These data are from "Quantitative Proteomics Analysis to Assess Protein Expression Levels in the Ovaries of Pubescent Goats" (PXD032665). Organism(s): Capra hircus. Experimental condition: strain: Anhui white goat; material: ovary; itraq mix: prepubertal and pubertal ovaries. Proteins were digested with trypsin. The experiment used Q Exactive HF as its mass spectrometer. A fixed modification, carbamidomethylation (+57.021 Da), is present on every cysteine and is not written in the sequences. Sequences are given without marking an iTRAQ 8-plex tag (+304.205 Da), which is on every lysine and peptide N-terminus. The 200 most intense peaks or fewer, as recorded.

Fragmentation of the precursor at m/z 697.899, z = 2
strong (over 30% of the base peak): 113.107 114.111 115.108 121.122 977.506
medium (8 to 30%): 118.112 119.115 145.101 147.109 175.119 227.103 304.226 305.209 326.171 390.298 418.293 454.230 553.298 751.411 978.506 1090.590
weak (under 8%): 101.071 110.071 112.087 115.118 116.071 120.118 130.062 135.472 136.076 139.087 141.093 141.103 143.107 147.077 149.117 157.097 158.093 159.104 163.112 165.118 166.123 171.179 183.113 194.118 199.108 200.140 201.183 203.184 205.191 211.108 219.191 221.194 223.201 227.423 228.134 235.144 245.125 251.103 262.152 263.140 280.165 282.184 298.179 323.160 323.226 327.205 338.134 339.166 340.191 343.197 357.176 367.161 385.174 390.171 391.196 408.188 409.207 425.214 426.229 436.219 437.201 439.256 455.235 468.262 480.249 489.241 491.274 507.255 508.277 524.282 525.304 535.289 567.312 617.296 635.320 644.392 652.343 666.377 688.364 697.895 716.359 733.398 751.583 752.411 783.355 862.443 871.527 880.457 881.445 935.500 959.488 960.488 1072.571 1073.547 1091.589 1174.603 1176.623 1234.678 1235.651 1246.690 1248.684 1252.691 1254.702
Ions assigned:
  175.119 y1+
  262.152 y2+
  425.214 y3+
  524.282 y4+
  652.343 y5+
  751.411 y6+
  880.457 y7+
  977.506 y8+
  418.293 b1+
  644.392 b3+
  871.527 b5+
  158.093 y1-NH3+
  245.125 y2-NH3+
  408.188 y3-NH3+
  507.255 y4-NH3+
  635.320 y5-NH3+
  733.398 y6-H2O+
  862.443 y7-H2O+
  959.488 y8-H2O+
  480.249 y8-H2O++
  390.298 a1+
  199.108 int(PE-CO)
  200.140 int(VQ-CO)
  227.103 int(PE)
  228.134 int(VQ)
  235.144 int(VY-CO)
  251.103 int(YS)
  263.140 int(VY)
  326.171 int(PEV)
  327.205 int(VQV)
  339.166 int(EVQ-H2O)
  357.176 int(EVQ)
  391.196 int(QVY)
  454.230 int(PEVQ)
  553.298 int(PEVQV)
  716.359 int(PEVQVY)
  101.071 Imm-Q
  112.087 Imm-R-NH3
  136.076 Imm-Y
  113.107 reporter ion
  114.111 reporter ion
  115.108 reporter ion
  115.118 reporter ion
  118.112 reporter ion
  119.115 reporter ion
  120.118 reporter ion
  121.122 reporter ion
  455.235 int(PEVQ) 13C
  752.411 y6+ 13C
  960.488 y8-H2O+ 13C
  978.506 y8+ 13C
Ranked matches: {"IPEVQVYSR": 0.99}
Elemental formula: C56[13C]7H103N16[15N]O18
Matched intensity: 73%
Cleavages seen: 8 of 8
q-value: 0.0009
Order not fixed by the main ion series: none